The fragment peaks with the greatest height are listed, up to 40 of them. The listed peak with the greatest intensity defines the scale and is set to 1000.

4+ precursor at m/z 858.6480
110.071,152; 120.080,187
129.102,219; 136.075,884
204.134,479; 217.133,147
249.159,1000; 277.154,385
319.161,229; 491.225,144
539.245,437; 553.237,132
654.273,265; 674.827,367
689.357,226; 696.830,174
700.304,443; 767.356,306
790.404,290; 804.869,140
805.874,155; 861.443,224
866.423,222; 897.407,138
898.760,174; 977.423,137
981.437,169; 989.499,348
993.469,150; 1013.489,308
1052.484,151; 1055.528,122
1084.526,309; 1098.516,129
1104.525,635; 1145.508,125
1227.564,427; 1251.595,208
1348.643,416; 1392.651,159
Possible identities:
  LYNEM[Oxidation]AAARPVVFC[Carbamidomethyl]GQSEGGGHAFVIDGYDGK (highly likely, 90%)
Modifications: oxidation on M5 and carbamidomethylation on C14 | Precursor error: -2.4 ppm | Explained intensity: 57% | Bonds covered: 14 of 31 | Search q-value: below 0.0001 | Order not shown by the fragments: L1-Y2, N3-A6, A7-F13, G15-Q16, S17-E18, G19-H22, G28-Y29, G31-K32
Labelled peaks: y2 (204.134); y3 (319.161); y5 (539.245); y6 (654.273); y7 (767.356); y8 (866.423); y9 (1013.489); y10 (1084.526); y14 (1392.651); y14++ (696.830); y16++ (804.869); y18++ (897.407); y19++ (977.423); y26+++ (898.760); y30+++ (1052.484); b2 (277.154); y1-H2O (129.102); a2 (249.159); immonium H (110.071); immonium F (120.080); immonium Y (136.075)

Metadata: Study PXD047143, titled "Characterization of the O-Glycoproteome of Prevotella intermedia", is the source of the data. Sample: Prevotella intermedia ATCC 25611 = DSM 20706. Experimental condition: strain: ATCC 25611. Enzyme: trypsin. Mass spectrometer: Orbitrap Fusion Lumos.